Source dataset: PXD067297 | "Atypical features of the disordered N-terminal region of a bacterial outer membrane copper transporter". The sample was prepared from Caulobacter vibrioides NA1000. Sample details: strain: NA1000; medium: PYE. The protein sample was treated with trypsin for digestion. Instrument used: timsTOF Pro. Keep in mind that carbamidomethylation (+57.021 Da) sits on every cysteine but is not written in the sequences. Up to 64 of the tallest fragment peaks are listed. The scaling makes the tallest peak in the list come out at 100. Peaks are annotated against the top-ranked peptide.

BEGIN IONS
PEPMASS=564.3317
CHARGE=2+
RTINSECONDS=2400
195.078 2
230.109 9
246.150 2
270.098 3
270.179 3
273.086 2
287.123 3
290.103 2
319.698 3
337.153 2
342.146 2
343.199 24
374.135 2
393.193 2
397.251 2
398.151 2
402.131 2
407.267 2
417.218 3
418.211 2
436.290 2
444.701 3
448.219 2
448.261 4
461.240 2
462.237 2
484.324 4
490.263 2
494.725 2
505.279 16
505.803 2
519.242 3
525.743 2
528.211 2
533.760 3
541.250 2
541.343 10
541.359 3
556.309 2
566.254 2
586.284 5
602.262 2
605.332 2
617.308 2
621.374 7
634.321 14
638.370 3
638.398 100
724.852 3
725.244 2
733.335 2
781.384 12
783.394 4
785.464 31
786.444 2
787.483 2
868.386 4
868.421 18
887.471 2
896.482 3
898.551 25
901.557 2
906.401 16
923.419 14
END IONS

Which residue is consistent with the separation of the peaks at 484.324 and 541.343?
The residue mass of glycine (G) is 57.021, which matches the gap of 57.019.

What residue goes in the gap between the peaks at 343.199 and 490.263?
Spacing 147.064 -> phenylalanine (F), residue mass 147.068.

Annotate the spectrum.
638.398 → y6
785.464 → y7
898.551 → y8
343.199 → b3
541.343 → y5
230.109 → b2
621.374 → y6-NH3
484.324 → y4
319.698 → y6++
490.263 → b4

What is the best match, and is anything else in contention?
TQLFPGPIVR
P(correct): 99%

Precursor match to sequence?
Calculated m/z: 564.3322; error: -0.9 ppm.

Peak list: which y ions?
y4, y5, y6, y7 and y8.

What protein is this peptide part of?
Heat-inducible transcription repressor HrcA (hrcA, B8GXP3), residues 2 to 11.